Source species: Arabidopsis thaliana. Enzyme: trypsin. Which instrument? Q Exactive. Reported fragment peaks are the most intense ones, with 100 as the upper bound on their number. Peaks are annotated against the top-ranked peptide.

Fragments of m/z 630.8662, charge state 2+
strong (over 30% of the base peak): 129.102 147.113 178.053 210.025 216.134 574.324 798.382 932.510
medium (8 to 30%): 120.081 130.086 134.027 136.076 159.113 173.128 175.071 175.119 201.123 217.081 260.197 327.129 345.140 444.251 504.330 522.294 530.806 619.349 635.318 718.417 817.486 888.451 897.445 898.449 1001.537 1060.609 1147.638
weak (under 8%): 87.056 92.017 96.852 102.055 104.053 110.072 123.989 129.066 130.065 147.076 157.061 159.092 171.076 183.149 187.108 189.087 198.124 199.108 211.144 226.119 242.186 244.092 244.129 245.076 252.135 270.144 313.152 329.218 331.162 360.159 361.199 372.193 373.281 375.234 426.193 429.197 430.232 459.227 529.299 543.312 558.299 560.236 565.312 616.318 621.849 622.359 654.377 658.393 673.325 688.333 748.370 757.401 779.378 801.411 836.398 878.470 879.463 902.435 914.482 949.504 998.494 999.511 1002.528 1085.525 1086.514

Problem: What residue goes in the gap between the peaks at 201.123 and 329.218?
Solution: The difference is 128.095, which corresponds to lysine (K), residue mass 128.095.

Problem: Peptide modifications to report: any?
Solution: No, there is none to report.

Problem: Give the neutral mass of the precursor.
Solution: 1259.718 Da [(m/z − 1.00728) × 2].

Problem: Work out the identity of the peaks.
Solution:
147.113 y1 +K
260.197 y2 +L
373.281 y3 +L
619.349 y5 +DM
718.417 y6 +V
817.486 y7 +V
932.510 y8 +D
1060.609 y9 +K
530.806 y9 2+
1147.638 y10 +S
574.324 y10 2+
201.123 b2 +IS
329.218 b3 +K
543.312 b5 +DV
888.451 b8 +VDM
1001.537 b9 +L
129.102 y1-H2O
130.086 y1-NH3
242.186 y2-H2O
522.294 y9-NH3 2+
565.312 y10-H2O 2+
173.128 a2
313.152 int(SKD-H2O)
331.162 int(SKD)
360.159 int(DML)
429.197 int(DVVD)
430.232 int(SKDV)
459.227 int(VDML)
104.053 imm. M

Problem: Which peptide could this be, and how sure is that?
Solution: ISKDVVDMLLK (high)

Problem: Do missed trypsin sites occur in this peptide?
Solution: n = 1; after K3.

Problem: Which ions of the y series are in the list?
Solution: y1, y2, y3, y5, y6, y7, y8, y9 and y10.